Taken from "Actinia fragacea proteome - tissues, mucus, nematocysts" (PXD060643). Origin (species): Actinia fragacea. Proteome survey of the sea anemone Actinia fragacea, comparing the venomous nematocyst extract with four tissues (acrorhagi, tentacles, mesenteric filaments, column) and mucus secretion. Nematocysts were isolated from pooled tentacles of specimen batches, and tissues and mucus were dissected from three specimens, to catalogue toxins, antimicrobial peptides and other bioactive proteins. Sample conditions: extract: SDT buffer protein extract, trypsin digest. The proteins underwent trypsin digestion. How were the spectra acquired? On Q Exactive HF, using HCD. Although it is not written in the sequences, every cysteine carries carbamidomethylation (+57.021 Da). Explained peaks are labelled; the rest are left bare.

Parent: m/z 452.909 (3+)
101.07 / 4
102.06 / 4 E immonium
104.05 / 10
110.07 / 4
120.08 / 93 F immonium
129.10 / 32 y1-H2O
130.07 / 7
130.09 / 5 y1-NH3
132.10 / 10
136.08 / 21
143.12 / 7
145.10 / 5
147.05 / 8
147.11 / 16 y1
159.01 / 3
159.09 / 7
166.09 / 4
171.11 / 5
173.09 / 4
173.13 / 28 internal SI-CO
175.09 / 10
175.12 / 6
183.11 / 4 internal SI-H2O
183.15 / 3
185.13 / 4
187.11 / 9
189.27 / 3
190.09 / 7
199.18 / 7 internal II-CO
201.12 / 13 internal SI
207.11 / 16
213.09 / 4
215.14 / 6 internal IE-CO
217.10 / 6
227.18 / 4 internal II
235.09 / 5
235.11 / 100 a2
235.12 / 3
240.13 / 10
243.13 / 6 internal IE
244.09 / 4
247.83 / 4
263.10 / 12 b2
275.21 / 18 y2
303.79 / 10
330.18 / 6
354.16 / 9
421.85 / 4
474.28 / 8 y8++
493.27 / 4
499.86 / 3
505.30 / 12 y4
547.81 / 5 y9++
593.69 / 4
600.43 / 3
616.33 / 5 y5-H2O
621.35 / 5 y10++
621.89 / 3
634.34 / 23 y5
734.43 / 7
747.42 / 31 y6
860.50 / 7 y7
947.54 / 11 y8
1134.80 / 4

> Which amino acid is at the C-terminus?
That is lysine (K).

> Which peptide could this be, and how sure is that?
#1 DFFSIIETEKK | confident

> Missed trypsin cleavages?
The enzyme failed to cut after K10, giving a count of 1.

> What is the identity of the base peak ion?
That's a2 at m/z 235.11, in other words the first 2 residues (DF), charge 1+, minus CO.

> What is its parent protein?
Dynein intermediate chain 3, ciliary-like (LOC116288714, A0A6P8HFM6, Actinia tenebrosa), residues 547 to 557.

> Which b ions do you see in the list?
b2.